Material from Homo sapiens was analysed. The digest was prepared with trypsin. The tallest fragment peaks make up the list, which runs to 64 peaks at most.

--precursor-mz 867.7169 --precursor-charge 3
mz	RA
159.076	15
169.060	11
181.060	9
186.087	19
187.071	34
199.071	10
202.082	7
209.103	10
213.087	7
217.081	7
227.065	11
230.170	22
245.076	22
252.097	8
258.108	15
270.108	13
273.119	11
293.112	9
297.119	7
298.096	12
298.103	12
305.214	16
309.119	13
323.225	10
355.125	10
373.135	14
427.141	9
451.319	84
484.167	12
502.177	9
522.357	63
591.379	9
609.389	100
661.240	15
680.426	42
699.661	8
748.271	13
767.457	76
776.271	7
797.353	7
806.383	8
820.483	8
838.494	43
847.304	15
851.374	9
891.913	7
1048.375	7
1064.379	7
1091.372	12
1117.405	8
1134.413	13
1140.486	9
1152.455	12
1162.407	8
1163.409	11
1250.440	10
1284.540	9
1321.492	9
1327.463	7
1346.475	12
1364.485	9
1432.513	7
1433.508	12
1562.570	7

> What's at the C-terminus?
Lysine, symbol K.

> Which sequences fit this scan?
EDAGEYEC(cam)HASNSQGQASASAK(tmtpro) (0.99)

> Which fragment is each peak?
159.076 [internal-AS], 186.087 [internal-QG], 187.071 [internal-DA], 202.082 [internal-SN], 209.103 [internal-HA], 217.081 [a2], 227.065 [b2-H2O], 245.076 [b2], 258.108 [internal-AGE], 273.119 [internal-ASN], 293.112 [internal-EY], 298.096 [internal-C(cam)H], 298.103 [b3-H2O], 305.214 [intact tag], 355.125 [b4-H2O], 373.135 [b4], 427.141 [internal-EC(cam)H], 451.319 [y1], 484.167 [b5-H2O], 502.177 [b5], 522.357 [y2], 591.379 [y3-H2O], 609.389 [y3], 680.426 [y4], 767.457 [y5], 776.271 [b7-H2O], 820.483 [y6-H2O], 838.494 [y6], 1091.372 [b9], 1134.413 [a10], 1162.407 [b10], 1163.409 [b10 isotope], 1432.513 [b13-H2O]

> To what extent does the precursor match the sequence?
-3.1 ppm, based on a calculated m/z of 867.7196.